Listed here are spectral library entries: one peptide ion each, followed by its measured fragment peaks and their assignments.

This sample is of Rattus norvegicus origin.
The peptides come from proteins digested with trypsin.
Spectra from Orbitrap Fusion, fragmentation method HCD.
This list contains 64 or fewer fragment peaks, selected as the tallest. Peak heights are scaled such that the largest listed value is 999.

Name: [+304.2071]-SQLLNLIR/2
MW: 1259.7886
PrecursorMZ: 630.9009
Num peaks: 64
120.081 37
136.076 33
158.092 52 y1-NH3
173.502 101
175.119 453 y1
199.180 26
200.139 28
228.134 77
230.170 78
232.177 22
233.180 50
271.176 80 y2-NH3
288.203 56 y2
296.197 23
305.214 85 tag ion
317.198 75
323.225 26
341.218 59 int. LLN
362.235 19
364.251 22 a1
373.740 40
392.246 77 b1
401.287 43 y3
406.262 55
411.918 21
430.761 26
451.320 112
454.302 25 int. LLNL
469.278 20 int. QLLN
487.303 36
498.303 80 y4-NH3
515.330 49 y4
519.346 31
520.305 183 b2
605.394 33 a3
620.393 21
621.896 27 p-H2O^2
628.414 30 y5
633.389 285 b3
741.498 26 y6
746.473 113 b4
832.520 28 a5
860.516 233 b5
869.556 46 y7
945.607 20 a6
956.587 39
973.600 75 b6
1028.623 31
1029.626 34
1031.632 51
1082.639 62
1083.636 97
1086.648 51
1088.653 51
1099.659 486
1100.660 999
1103.672 408
1105.678 420
1106.677 446
1127.655 28
1128.653 32
1129.660 37
1131.664 30
1134.675 31
Estimated probability: 99%

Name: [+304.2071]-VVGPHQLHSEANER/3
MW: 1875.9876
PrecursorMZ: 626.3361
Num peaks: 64
173.500 115
175.119 309 y1
207.124 84 int. PH-CO
225.098 48 int. HS
230.170 46
235.119 76 int. PH
251.150 54 int. LH
266.125 49 int. HQ
274.130 44
292.140 48 int. GPH
304.161 44 y2
305.214 68 tag ion
314.180 104
349.717 127
363.177 53 int. PHQ
363.714 128
374.743 65
376.288 200 a1
383.748 556
388.740 56 b5-H2O^2
397.746 636 b5^2
401.177 53 y3-NH3
404.283 365 b1
405.233 90
406.259 606
412.685 101 y7-H2O^2
420.199 56 int. GPHQ
421.691 190 y7^2
437.232 264
442.273 79
447.777 137
461.273 55
461.775 799 b6^2
489.241 228 y4
503.351 228 b2
504.320 63
518.317 141 b7^2
521.820 167
560.372 999 b3
610.792 58 y10^2
618.284 169 y5
620.662 90 p-NH3^3
657.425 99 b4
659.317 75 y11^2
668.263 52
687.829 116 y12^2
705.316 679 y6
737.363 71 y13^2
766.489 79 a5
794.484 172 b5
824.364 44 y7-H2O
825.348 74 y7-NH3
842.374 804 y7
858.933 50
859.432 74
861.442 78
922.542 58 b6
955.458 460 y8
1066.493 99 y9-NH3
1083.516 254 y9
1220.577 114 y10
1317.629 63 y11
1374.648 124 y12
1473.718 63 y13
Estimated probability: 99%

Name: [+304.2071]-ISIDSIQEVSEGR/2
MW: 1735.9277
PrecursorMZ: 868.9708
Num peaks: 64
158.092 76 y1-NH3
173.499 201
175.119 194 y1
201.123 40 int. SI
215.114 85 y2-NH3
217.082 39 int. SE
230.170 195
232.140 417 y2
233.180 89
258.108 122 int. QE
298.140 35 int. SID-H2O
305.214 300 tag ion
316.150 51 int. SID
323.225 46
344.157 35 y3-NH3
357.177 59 int. QEV
361.183 43 y3
390.304 391 a1
410.741 39
413.178 32
418.298 637 b1
431.189 49 y4-NH3
448.215 157 y4
451.320 59
458.277 67
487.320 36 b2-H2O
505.330 215 b2
547.283 299 y5
573.251 35
590.420 56 a3
600.404 33 b3-H2O
618.414 85 b3
676.326 95 y6
733.442 263 b4
802.463 89 b5-H2O
804.385 97 y7
820.473 238 b5
859.965 63 p-H2O^2
905.562 42 a6
915.548 64 b6-H2O
917.468 84 y8
933.557 105 b6
986.490 68 y9-H2O
1004.500 999 y9
1061.614 67 b7
1102.502 44 y10-NH3
1119.526 130 y10
1190.659 87 b8
1232.611 81 y11
1289.726 50 b9
1319.644 434 y12
1432.725 44
1507.770 85
1558.780 80
1562.790 52
1563.799 72
1564.796 113
1575.798 249
1576.798 425
1579.810 322
1580.811 365
1581.816 531
1607.803 39
1609.811 34
Estimated probability: 99%

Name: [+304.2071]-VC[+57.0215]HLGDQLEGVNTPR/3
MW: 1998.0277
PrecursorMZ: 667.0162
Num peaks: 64
173.500 51
175.119 113 y1
230.170 76
233.180 48
244.093 42 int. DQ
251.150 46 int. HL
255.145 227 y2-NH3
270.102 48 int. C[+57.0215]H-CO
272.172 189 y2
286.140 43 int. LGD
298.097 98 int. C[+57.0215]H
301.114 41 int. GDQ
305.214 88 tag ion
305.685 120
337.192 765
351.190 689 b3^2
371.214 107
373.219 61 y3
376.252 77
376.288 78 a1
393.735 116
404.283 414 b1
406.733 63
407.235 80
407.732 163 b4^2
419.257 56
421.310 45
436.243 129 b5^2
448.251 40
448.753 78
470.236 58 y4-NH3
473.304 127
482.309 46
487.262 92 y4
489.770 73
490.272 210
493.756 466 b6^2
499.277 78
502.270 201
536.319 103 a2
543.788 87
557.786 299 b7^2
563.310 52
564.314 999 b2
586.331 46 y5
599.326 51
643.352 432 y6
673.378 115 a3
701.373 299 b3
707.360 46 b10^2
754.385 40 y7-H2O
772.395 350 y7
885.479 208 y8
996.512 142 y9-NH3
1013.538 192 y9
1128.565 86 y10
1141.560 42
1171.610 83
1172.608 112
1175.620 47
1176.615 58
1177.612 123
1185.586 420 y11
1298.670 110 y12
Estimated probability: 99%

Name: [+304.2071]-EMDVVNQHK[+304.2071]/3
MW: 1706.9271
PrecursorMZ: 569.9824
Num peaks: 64
120.081 25
156.077 40
158.092 18
173.497 50
173.502 57
175.119 86
214.118 37 int. VN
220.119 28
221.103 39
230.170 111
232.177 23
233.180 42
240.098 109
243.109 43 int. NQ
247.075 24 int. MD
248.114 24
249.098 43
267.108 19
276.152 18
294.693 270 y2^2
305.214 256 tag ion
323.225 42
341.204 19
346.143 24 int. MDV
349.717 69
350.209 93 y3-NH3^2
363.714 29
388.288 224
398.225 42
398.718 36
406.262 21 a1
407.230 47 y4-NH3^2
415.744 55 y4^2
434.257 193 b1
450.317 34
451.320 696 y1
461.304 41
545.340 25
565.297 108 b2
566.346 28
588.379 337 y2
608.339 25
675.371 24
679.323 41
680.324 999 b3
683.383 30
698.427 32 y3-H2O
699.411 82 y3-NH3
716.438 24 y3
751.397 57 a4
776.420 41
779.393 555 b4
813.454 29 y4-NH3
830.479 66 y4
850.468 24 a5
878.461 180 b5
889.506 25
929.549 29 y5
978.486 40
981.494 18
982.500 41
992.503 80 b6
1009.532 25
1120.562 44 b7
Estimated probability: 99%

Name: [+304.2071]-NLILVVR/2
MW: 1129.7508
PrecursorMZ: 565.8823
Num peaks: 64
142.098 70
158.092 106 y1-NH3
171.149 54 int. VV-CO
173.501 113
175.119 938 y1
185.165 31 int. LV-CO
199.144 49 int. VV
199.180 27 int. LI-CO
213.160 41 int. LV
227.175 44 int. LI
230.170 102
233.180 27
257.161 187 y2-NH3
274.187 119 y2
303.179 25
305.214 39 tag ion
323.216 117
326.244 27 int. ILV
340.259 55 int. LIL
341.218 27
356.229 73 y3-NH3
373.256 89 y3
378.223 48
379.758 42
419.258 247 b1
439.328 28 int. LILV
456.295 26
462.314 32
468.261 26
469.314 31 y4-NH3
473.282 27
485.289 29
486.340 95 y4
488.299 27
491.307 25
504.347 62 a2
532.341 508 b2
557.370 52 p-NH3^2
599.424 75 y5
617.430 61 a3
645.425 576 b3
685.434 25
712.508 76 y6
758.509 540 b4
809.524 64
826.551 45
857.578 192 b5
898.584 44
901.595 112
952.598 53
953.597 88
955.607 47
956.606 66
957.611 73
958.615 119
969.622 504
970.621 960
973.633 701
974.636 704
975.640 999
998.617 47
999.620 57
1001.627 55
1002.631 66
Estimated probability: 99%